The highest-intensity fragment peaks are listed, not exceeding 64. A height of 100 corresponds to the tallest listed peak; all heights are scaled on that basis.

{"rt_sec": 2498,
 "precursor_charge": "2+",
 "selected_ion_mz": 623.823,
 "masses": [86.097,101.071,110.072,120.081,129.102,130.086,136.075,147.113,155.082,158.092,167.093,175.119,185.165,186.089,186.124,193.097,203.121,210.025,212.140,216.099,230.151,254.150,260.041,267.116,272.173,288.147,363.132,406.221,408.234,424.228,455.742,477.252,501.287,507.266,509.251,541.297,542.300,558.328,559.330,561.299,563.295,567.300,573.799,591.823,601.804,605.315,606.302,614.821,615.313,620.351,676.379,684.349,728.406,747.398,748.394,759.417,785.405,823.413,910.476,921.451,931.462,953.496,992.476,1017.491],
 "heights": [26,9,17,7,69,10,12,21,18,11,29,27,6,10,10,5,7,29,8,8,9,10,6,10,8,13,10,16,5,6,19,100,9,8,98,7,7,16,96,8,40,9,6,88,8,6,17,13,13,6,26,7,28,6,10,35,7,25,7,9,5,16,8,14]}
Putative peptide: no peptide assigned
Neutral mass: 1245.631 Da

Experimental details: The analysed material came from Homo sapiens. Sample conditions: material: anti-Flag immunoprecipitate from whole-cell lysate; extract: Flag affinity pull-down, SDS-PAGE gel bands. The protease here was trypsin. Which instrument and fragmentation? Q Exactive HF and HCD.